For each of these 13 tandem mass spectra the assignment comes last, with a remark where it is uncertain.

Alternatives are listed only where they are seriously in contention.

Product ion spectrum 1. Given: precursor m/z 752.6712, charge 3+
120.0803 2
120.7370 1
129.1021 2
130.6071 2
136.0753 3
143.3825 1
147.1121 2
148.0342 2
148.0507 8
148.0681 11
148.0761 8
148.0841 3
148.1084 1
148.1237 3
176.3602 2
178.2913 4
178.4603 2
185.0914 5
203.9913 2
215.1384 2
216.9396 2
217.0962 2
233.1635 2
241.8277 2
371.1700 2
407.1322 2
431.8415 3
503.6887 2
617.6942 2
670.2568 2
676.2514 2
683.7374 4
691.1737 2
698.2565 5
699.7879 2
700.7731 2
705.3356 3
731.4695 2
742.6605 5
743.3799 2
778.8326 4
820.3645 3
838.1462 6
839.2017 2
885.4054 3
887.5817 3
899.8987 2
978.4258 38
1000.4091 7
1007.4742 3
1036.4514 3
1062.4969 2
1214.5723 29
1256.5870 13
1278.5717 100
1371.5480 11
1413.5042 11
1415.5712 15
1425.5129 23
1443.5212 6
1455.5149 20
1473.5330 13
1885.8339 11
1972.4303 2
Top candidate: SPWSNKYDPPLEDGAM(ox)PSAR + a sodium ion in place of a proton (+21.982 Da) (site open)
Estimated confidence: tentative
Could also be: none close
Peak labels:
y12	1278.5717
b8	978.4258
y12-64	1214.5723
y17	1885.8339
b2	185.0914
y14^2	778.8326
y7	705.3356
y18^2	1036.4514
imm. Y	136.0753
y8	820.3645
b3	371.1700
y16^2	899.8987

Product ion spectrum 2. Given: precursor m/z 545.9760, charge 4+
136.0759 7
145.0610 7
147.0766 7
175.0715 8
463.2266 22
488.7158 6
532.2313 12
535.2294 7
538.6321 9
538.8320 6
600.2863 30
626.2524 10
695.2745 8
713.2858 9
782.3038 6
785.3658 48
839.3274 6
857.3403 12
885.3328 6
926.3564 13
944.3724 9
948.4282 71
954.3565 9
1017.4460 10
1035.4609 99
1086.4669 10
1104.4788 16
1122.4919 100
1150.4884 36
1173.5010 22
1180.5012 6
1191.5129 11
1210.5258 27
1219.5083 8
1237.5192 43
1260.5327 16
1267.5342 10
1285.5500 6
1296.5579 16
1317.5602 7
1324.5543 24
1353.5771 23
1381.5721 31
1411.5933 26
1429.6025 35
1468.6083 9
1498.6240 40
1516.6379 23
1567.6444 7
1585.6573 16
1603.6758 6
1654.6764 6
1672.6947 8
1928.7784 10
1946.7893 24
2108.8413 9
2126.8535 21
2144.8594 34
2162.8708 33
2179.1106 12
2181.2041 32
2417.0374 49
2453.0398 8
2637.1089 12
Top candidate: SEQHGSSSGSSSS(fo)YGQHGSGSR
Estimated confidence: doubtful
Could also be: SEQHGSSSGSS(fo)SSYGQHGSGSR [doubtful]; SEQHGSSSGSSS(fo)SYGQHGSGSR [doubtful]; SEQHGSSSGS(fo)SSSYGQHGSGSR [doubtful]
Peak labels, taking the likeliest candidate:
y9	948.4282
y8	785.3658
y12	1237.5192
y11	1150.4884
y14	1381.5721
y6	600.2863
y13	1324.5543
y20-18	1946.7893
y5	463.2266
b10-18	926.3564
y10^2	532.2313
b9	857.3403
b6	626.2524
b7	713.2858
b10	944.3724
y15	1468.6083
b7-18	695.2745
y12-18	1219.5083
imm. Y	136.0759
b9-18	839.3274
b8-18	782.3038

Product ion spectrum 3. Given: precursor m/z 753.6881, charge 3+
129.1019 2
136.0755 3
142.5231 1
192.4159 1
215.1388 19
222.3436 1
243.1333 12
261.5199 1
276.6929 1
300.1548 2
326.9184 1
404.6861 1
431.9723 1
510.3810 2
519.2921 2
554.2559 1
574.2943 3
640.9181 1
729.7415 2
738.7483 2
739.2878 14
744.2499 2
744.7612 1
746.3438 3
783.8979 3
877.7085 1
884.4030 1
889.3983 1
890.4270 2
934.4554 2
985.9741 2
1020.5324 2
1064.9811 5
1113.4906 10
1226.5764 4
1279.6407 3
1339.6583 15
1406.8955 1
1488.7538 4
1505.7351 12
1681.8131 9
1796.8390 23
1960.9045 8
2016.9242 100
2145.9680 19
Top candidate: IEGYDDQVLITEHGDLGNS(fo)R
Estimated confidence: fairly confident
Could also be: none close
Monoisotopic mass: 2258.0451 Da
Matched intensity: 74%
Backbone bonds with an ion: 11 of 19
Peak labels:
y18	2016.9242
y16	1796.8390
y19	2145.9680
a2	215.1388
y12	1339.6583
b2	243.1333
y10	1113.4906
y15	1681.8131
y19-17^2	1064.9811
y11	1226.5764
imm. Y	136.0755
y7	746.3438
y14^2	783.8979
y5	574.2943
b3	300.1548

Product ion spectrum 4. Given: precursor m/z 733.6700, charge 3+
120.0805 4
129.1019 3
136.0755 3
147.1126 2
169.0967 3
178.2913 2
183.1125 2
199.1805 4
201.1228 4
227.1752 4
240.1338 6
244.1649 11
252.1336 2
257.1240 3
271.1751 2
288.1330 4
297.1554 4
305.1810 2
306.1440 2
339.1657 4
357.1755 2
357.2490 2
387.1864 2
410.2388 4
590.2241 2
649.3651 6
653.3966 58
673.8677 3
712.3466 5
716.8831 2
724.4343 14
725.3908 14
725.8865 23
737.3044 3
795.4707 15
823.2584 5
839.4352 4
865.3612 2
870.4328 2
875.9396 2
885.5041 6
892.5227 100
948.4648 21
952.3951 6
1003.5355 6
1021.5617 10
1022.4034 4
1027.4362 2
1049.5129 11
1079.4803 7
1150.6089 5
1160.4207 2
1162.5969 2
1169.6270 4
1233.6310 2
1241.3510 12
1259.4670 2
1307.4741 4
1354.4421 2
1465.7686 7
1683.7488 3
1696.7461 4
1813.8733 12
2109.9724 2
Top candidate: EVQQPSMPVEEPAAPAQLPK with an iron(III) ion in place of three protons (+52.911 Da); the site is not settled
Estimated confidence: fairly confident
Could also be: none close
Peak labels:
y9	892.5227
y6	653.3966
y8	795.4707
y7	724.4343
y2	244.1649
y10	1021.5617
internal PAA	240.1338
y11	1150.6089
internal PAQL	410.2388
b11	1307.4741
internal PAQ	297.1554
internal PA	169.0967
internal QQ	257.1240
y1-18	129.1019
y13^2	673.8677
y3	357.2490
y1	147.1126
b10-18	1160.4207

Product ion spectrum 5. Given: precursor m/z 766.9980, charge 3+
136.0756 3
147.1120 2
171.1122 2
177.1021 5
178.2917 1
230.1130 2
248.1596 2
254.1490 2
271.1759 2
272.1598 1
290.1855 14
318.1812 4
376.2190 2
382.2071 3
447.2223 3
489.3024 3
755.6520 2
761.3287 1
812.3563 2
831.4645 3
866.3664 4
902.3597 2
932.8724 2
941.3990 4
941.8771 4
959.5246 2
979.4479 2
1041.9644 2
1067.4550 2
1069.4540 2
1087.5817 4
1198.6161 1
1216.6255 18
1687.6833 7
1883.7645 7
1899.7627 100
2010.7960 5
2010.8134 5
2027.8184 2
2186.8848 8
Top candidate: LGTQPDSASSTYQENYEQMK with a sodium ion in place of a proton (+21.982 Da) (unlocalised)
Estimated confidence: tentative
Could also be: none close
Peak labels:
y16	1899.7627
y17-17	2010.7960
y16-17^2	941.8771
y7	941.3990
imm. Y	136.0756
b4-18	382.2071
internal TQ	230.1130
y17	2027.8184
b2	171.1122
y6	812.3563
y8	1069.4540
y1	147.1120
b3-18	254.1490
b11	1067.4550
b3	272.1598

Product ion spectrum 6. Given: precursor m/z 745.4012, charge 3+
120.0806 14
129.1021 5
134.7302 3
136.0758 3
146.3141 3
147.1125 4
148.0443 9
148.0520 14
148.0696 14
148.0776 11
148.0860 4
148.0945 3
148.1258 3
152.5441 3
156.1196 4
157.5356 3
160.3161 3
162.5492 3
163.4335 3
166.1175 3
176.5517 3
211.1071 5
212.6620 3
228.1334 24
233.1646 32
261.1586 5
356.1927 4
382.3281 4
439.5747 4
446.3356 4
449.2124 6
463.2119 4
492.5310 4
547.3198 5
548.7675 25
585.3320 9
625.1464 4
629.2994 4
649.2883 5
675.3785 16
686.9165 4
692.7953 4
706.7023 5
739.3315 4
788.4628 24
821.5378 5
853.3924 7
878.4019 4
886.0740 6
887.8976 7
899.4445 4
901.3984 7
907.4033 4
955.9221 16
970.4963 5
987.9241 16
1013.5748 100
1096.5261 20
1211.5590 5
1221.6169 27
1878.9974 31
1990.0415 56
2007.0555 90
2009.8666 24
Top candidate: VQQAELH(cam)TGSLPQIQSTALR
Estimated confidence: doubtful
Could also be: VQQAE(cam)LHTGSLPQIQSTALR [doubtful]
Peak labels, taking the likeliest candidate:
y9	1013.5748
y18	2007.0555
y18-17	1990.0415
y17	1878.9974
b11	1221.6169
b2	228.1334
y7	788.4628
y6	675.3785
y5	547.3198
b2-17	211.1071
b3	356.1927

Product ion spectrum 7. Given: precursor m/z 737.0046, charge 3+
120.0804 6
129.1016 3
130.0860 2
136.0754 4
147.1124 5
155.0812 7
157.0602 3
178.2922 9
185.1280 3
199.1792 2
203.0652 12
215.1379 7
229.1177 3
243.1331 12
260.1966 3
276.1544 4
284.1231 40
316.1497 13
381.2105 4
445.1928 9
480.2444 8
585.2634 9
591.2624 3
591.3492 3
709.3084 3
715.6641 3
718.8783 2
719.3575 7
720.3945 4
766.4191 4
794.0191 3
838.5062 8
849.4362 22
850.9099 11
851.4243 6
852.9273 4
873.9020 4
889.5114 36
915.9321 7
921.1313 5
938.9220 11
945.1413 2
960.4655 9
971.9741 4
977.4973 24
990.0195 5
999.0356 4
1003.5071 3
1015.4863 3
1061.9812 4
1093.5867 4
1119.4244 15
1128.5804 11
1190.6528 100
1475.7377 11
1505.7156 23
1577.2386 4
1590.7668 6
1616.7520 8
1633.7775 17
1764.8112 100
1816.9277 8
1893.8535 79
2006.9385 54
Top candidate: SDLEMQYETLQEELM(ox)ALK plus a sodium ion in place of a proton (+21.982 Da), site not determined
Estimated confidence: fairly confident
Could also be: none close
Peak labels:
y14	1764.8112
y15	1893.8535
y16	2006.9385
y8	977.4973
y12	1505.7156
y7	849.4362
y13	1633.7775
b9	1119.4244
b3	316.1497
internal LE	243.1331
b2	203.0652
y15-17^2	938.9220
b4	445.1928
y8-17	960.4655
y8-18^2	480.2444
y13-17	1616.7520
internal TL	215.1379
y1	147.1124
y14-18^2	873.9020
y6	720.3945
imm. Y	136.0754
y5	591.3492
internal AL	185.1280
internal DL	229.1177
y1-18	129.1016
y2	260.1966
y1-17	130.0860

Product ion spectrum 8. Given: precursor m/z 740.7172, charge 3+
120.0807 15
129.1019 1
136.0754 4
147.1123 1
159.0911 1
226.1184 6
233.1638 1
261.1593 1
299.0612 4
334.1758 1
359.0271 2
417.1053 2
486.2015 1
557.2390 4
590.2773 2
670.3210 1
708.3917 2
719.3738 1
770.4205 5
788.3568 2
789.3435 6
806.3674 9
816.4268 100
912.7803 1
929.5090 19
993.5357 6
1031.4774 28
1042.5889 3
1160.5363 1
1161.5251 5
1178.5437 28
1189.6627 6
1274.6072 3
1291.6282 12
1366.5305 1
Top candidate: LGYAGNTEPQFIIPS(fo)C(cam)IAIK
Estimated confidence: doubtful
Could also be: none close
Peak labels:
y7	816.4268
b11	1178.5437
b10	1031.4774
y8	929.5090
imm. F	120.0807
b12	1291.6282
b8	806.3674
internal PQ	226.1184
b8-17	789.3435
y10	1189.6627
b11-17	1161.5251
internal PS(fo)C(cam)IA	557.2390
imm. Y	136.0754
y9	1042.5889
b12-17	1274.6072
b8-18	788.3568
b3	334.1758
internal PS(fo)C(cam)IAI	670.3210
y6	719.3738
y1-18	129.1019
internal FI-28	233.1638
internal IPS(fo)C(cam)	486.2015
b11-18	1160.5363
y1	147.1123
internal FI	261.1593

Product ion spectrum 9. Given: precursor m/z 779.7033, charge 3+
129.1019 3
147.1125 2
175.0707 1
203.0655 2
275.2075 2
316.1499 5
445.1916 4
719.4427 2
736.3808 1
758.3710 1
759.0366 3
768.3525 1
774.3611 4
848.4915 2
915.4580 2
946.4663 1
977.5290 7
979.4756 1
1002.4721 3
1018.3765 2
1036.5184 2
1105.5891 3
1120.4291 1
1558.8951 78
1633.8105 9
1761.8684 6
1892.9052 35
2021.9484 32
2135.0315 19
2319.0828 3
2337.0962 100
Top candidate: SDLEMQYETLQEELM(ox)ALKK + a sodium ion in place of a proton (+21.982 Da) (site open)
Estimated confidence: fairly confident
Could also be: none close
Peak labels:
parent	2337.0962
y15	1892.9052
y16	2021.9484
y17	2135.0315
y13	1633.8105
y8	977.5290
y14	1761.8684
b3	316.1499
b4	445.1916
y9	1105.5891
y1-18	129.1019
y16-18^2	1002.4721
y7	848.4915
b2	203.0655
y2	275.2075
y1	147.1125
b8	1018.3765
y6	719.4427
parent-64^3	758.3710
a2	175.0707

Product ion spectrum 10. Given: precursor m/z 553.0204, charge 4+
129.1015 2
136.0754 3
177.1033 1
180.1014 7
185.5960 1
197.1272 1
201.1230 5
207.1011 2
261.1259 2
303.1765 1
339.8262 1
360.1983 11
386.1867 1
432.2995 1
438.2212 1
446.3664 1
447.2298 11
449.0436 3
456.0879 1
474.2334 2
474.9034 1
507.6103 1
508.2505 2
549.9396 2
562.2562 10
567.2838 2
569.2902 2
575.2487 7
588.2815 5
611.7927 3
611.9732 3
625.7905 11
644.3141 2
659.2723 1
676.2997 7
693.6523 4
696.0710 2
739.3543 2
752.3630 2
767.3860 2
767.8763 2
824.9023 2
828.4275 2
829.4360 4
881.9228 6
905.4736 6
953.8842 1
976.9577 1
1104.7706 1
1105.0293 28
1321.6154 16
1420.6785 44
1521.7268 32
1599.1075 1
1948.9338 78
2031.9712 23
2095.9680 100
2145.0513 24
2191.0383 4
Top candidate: unidentified

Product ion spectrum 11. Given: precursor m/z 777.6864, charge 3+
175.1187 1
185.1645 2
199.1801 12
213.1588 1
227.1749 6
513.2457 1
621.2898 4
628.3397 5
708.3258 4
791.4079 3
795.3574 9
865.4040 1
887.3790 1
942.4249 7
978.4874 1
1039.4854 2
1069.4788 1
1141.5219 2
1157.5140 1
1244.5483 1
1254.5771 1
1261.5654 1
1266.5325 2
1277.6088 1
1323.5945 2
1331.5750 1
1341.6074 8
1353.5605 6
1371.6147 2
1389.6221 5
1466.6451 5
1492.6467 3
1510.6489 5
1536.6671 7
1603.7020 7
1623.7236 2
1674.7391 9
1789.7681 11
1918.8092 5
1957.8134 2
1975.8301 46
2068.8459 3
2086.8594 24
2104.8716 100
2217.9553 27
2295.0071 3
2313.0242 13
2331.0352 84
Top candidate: no reliable match

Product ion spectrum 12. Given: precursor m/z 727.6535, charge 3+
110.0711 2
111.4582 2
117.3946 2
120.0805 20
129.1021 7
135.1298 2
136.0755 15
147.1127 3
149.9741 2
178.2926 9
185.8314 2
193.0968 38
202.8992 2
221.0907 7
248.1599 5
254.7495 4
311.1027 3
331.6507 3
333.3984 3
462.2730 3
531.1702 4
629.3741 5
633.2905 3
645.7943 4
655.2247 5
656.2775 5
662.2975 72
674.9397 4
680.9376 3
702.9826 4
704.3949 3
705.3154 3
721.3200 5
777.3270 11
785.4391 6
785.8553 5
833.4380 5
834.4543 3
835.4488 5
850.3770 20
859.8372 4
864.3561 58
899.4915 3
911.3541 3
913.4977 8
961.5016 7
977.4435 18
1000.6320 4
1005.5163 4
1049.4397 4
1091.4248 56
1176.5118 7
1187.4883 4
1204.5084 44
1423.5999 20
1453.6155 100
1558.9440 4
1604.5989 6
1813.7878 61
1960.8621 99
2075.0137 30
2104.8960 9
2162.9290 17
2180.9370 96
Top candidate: GYFNEELSEILSDPSDDTK plus a sodium ion in place of a proton (+21.982 Da), site not determined
Estimated confidence: fairly confident
Could also be: none close
Peak labels:
y17	1960.8621
parent	2180.9370
y6	662.2975
y16	1813.7878
y8	864.3561
b9	1091.4248
b10	1204.5084
a2	193.0968
imm. F	120.0805
y15^2	850.3770
y9	977.4435
imm. Y	136.0755
y7	777.3270
a10	1176.5118
b2	221.0907
y1-18	129.1021
y2	248.1599
y14^2	785.8553
b10-17	1187.4883
y6^2	331.6507
y1	147.1127

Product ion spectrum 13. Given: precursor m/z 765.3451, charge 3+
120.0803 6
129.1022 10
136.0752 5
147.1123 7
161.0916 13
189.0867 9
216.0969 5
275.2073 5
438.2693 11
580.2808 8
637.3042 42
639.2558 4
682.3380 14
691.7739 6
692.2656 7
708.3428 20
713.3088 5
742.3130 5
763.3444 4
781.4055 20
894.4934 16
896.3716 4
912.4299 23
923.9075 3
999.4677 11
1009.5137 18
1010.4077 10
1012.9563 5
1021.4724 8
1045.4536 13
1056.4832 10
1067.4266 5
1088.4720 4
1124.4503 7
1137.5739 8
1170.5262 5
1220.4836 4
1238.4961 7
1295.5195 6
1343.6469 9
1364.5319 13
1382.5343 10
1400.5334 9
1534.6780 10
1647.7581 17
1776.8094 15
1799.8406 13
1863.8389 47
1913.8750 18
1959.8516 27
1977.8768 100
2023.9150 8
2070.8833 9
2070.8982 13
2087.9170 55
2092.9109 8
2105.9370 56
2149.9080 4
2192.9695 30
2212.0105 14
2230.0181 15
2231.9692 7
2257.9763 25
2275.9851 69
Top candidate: none found

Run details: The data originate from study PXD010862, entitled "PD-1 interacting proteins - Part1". Taxon: Mus musculus. enzyme=trypsin. Tandem mass spectra were obtained on Orbitrap Fusion Lumos. Multiply charged fragments may be listed at their singly charged m/z, since the data were charge-deconvoluted.